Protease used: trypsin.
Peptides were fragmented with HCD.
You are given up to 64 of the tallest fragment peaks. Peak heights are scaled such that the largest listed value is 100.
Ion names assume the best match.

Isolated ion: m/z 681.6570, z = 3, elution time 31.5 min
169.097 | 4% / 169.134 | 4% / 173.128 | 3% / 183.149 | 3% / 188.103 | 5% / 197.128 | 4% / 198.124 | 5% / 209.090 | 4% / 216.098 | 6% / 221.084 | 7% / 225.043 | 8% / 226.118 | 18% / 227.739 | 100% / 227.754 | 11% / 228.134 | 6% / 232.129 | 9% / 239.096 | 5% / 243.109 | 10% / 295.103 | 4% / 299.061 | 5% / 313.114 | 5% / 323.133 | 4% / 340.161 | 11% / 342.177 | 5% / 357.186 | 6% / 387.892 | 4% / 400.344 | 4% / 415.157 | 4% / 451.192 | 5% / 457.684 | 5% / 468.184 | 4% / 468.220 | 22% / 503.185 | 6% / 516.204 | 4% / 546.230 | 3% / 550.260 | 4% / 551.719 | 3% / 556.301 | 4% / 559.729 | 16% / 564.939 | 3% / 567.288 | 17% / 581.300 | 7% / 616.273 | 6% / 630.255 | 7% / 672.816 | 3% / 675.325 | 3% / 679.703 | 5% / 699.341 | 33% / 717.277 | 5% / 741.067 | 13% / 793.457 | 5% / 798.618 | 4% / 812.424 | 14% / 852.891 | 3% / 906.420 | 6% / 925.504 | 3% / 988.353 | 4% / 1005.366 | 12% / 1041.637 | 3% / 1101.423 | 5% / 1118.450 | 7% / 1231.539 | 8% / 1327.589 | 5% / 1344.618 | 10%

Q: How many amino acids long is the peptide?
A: Length: 18 residues.

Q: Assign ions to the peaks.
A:
  188.103 a(2)
  216.098 b(2)
  232.129 y(2)
  313.114 b(3)-NH3
  340.161 int(PQN)
  342.177 y(3)-H2O
  415.157 int(NDAN)
  468.220 int(PQNQ)
  516.204 b(5)
  567.288 int(PQNQV)
  699.341 y(6)
  717.277 b(7)
  812.424 y(7)
  925.504 y(8)
  1005.366 b(9)
  1101.423 b(10)-NH3
  1118.450 b(10)
  1231.539 b(11)
  1327.589 b(12)-NH3
  1344.618 b(12)

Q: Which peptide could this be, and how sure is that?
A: {"NTNDANSC[Carbamidomethyl]QIIIPQNQVN": "99%"}

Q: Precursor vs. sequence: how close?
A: The theoretical m/z is 681.6568, which gives an error of +0.2 ppm.

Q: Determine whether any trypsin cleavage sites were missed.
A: None.

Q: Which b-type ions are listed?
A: b2, b5, b7, b9, b10, b11 and b12.